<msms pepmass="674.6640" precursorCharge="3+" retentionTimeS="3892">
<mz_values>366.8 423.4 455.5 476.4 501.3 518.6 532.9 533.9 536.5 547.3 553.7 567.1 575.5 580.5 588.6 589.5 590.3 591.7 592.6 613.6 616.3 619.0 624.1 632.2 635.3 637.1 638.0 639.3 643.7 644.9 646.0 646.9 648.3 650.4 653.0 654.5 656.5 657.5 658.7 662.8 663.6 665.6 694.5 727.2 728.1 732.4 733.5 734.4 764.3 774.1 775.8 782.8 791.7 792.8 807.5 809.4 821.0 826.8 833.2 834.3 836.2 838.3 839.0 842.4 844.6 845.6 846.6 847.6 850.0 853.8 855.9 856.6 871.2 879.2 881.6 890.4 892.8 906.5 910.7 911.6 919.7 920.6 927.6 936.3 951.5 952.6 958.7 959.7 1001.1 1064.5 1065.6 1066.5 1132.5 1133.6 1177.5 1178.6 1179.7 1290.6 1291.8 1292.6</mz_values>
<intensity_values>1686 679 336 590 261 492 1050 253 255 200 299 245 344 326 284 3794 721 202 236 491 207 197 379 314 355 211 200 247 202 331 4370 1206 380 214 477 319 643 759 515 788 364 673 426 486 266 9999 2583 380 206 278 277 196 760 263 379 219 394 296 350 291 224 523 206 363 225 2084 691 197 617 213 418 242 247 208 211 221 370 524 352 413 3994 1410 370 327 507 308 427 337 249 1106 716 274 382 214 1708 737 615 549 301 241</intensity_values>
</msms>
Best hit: no peptide assigned

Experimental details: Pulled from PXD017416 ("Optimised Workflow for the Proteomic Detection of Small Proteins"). Sample from Bacillus subtilis subsp. subtilis str. 168. Sample conditions: strain: 168 trp+; material: cells (intracellular proteins); extract: Lys-C digest; method: LTQ Orbitrap Elite, CID. Tandem mass spectra were obtained by CID. Fragments were measured at unit resolution, so match them within 0.5 m/z.